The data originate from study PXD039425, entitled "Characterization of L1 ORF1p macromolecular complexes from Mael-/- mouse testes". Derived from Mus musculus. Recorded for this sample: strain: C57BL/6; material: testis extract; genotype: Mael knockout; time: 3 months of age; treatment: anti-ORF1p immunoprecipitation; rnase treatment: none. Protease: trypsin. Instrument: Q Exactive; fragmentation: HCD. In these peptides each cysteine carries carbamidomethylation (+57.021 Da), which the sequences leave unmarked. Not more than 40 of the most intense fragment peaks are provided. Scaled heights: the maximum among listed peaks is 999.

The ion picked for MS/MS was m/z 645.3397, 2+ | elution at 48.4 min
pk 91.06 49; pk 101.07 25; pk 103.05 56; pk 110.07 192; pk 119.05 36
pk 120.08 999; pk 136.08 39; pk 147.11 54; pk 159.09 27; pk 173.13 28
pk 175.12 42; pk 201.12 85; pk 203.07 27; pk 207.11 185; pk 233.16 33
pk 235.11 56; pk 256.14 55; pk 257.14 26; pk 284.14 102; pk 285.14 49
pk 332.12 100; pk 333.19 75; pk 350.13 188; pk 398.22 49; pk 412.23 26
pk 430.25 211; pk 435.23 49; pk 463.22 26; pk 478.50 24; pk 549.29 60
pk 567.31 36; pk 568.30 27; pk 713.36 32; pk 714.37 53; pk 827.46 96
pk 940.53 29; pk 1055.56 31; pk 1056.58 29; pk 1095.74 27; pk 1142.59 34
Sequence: FSDIIFHPWK
Conf.: 0.99
Modified residues: none; Elemental formula: C65H88N14O14; Calculated mass: 1288.6604 Da; Share of listed intensity explained: 83%; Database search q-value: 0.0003; Residues the ladder does not order: none
Peak assignments: y1 (147.11); y2 (333.19); y3 (430.25); y4 (567.31); y5 (714.37); y6 (827.46); y7 (940.53); y8 (1055.56); y9 (1142.59); b2 (235.11); b3 (350.13); b4 (463.22); y4-18 (549.29); b3-18 (332.12); a2 (207.11); a4 (435.23); int(SD) (203.07); int(PW-28) (256.14); int(PW) (284.14); int(FH) (285.14); int(IFH) (398.22); H immonium (110.07); F immonium (120.08); W immonium (159.09)